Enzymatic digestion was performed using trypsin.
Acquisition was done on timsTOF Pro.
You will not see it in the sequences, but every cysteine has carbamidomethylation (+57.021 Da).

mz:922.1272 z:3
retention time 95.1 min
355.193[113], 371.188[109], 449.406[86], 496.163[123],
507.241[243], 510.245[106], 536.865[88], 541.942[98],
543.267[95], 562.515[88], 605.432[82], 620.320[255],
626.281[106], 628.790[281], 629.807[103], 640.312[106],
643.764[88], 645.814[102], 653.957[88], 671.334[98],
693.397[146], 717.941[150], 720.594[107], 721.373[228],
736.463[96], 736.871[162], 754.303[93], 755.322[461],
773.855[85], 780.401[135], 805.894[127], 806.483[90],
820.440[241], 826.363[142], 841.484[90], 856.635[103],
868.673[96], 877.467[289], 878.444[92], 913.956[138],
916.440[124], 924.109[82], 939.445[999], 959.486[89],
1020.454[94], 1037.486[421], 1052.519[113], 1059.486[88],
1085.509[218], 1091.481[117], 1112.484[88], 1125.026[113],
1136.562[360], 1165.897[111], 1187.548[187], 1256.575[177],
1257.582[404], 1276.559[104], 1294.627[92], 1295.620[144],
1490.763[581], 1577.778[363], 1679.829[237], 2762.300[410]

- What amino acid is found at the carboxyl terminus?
  Residue: lysine (K).

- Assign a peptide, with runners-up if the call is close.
  GPDQDIEAIFTSPVSAVCGVTLDTSGK
Match confidence: 0.90

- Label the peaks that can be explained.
  496.163 is b5-NH3; 507.241 is y5; 510.245 is y10-H2O 2+; 620.320 is y6; 626.281 is b6; 721.373 is y7; 736.871 is y15-H2O 2+; 755.322 is b7; 780.401 is y16-H2O 2+; 820.440 is y8; 826.363 is b8; 877.467 is y9; 916.440 is p-NH3 3+; 939.445 is b9; 1020.454 is y10-NH3; 1037.486 is y10; 1136.562 is y11; 1187.548 is b11; 1256.575 is b12-H2O; 1257.582 is b12-NH3; 1294.627 is y13; 1295.620 is y13 isotope; 1490.763 is y15; 1577.778 is y16

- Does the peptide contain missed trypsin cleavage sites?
  No missed sites.

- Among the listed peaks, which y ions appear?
  y5, y6, y7, y8, y9, y10, y11, y13, y15 and y16.